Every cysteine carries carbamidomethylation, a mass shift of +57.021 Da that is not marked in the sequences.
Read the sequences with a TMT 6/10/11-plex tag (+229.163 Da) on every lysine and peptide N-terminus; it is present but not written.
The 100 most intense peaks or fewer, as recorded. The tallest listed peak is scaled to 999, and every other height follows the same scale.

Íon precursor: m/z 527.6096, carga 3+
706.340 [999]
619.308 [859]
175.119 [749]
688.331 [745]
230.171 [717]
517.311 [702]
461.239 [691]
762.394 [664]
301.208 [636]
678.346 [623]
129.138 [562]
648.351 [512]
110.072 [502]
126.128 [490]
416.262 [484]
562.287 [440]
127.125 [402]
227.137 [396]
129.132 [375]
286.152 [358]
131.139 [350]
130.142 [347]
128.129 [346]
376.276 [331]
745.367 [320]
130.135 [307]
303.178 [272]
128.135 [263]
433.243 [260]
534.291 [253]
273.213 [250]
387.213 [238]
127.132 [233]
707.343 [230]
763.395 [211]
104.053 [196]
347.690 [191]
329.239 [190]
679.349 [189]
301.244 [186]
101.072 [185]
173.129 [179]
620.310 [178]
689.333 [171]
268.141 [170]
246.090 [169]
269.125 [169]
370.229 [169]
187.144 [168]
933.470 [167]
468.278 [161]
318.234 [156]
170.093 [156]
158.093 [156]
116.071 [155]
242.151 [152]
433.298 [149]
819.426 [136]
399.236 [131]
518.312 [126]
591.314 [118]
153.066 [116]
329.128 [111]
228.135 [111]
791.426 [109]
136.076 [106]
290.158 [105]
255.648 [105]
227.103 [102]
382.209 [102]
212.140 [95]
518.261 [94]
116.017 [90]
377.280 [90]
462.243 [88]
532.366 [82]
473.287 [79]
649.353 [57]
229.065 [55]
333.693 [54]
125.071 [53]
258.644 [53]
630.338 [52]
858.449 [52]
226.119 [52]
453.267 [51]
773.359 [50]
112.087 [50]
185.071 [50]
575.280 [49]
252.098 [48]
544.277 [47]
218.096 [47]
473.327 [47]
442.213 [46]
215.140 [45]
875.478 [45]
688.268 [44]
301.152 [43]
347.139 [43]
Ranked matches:
- ACTGSLNMTLQR (very high, 99%)
Molecular formula: C61[13C]4H114N19[15N]O21S2; Calculated monoisotopic mass: 1579.8013 Da; Share of listed intensity explained: 77%; Order not fixed by the main ion series: none
Fragment assignments:
mz,ion
101.072,immonium Q
104.053,immonium M
112.087,immonium R-17
126.128,reporter ion
127.125,reporter ion
127.132,reporter ion
128.129,reporter ion
128.135,reporter ion
129.132,reporter ion
129.138,reporter ion
130.135,reporter ion
130.142,reporter ion
131.139,reporter ion
158.093,y1-17
175.119,y1
187.144,internal TL-28
215.140,internal TL
218.096,internal NM-28
228.135,internal LN
230.171,intact tag
242.151,internal LQ
246.090,internal NM
273.213,a1
286.152,y2-17
301.208,b1
303.178,y2
329.128,internal NMT-18
347.139,internal NMT
399.236,y3-17
416.262,y3
433.243,a2
461.239,b2
462.243,b2+i
517.311,y4
518.312,y4+i
534.291,a3
544.277,b3-18
562.287,b3
591.314,a4
619.308,b4
620.310,b4+i
630.338,y5-18
648.351,y5
649.353,y5+i
678.346,a5
679.349,a5+i
688.331,b5-18
689.333,b5-18+i
706.340,b5
707.343,b5+i
745.367,y6-17
762.394,y6
763.395,y6+i
791.426,a6
819.426,b6
858.449,y7-17
875.478,y7
933.470,b7

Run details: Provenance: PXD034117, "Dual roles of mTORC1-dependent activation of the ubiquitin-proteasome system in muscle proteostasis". The origin of the sample is Mus musculus. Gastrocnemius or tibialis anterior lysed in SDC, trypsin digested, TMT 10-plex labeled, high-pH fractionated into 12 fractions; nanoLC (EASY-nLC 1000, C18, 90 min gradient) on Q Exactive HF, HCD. Experimental condition: material: skeletal muscle. The peptides result from digestion with trypsin. What were the spectra measured on? Q Exactive HF.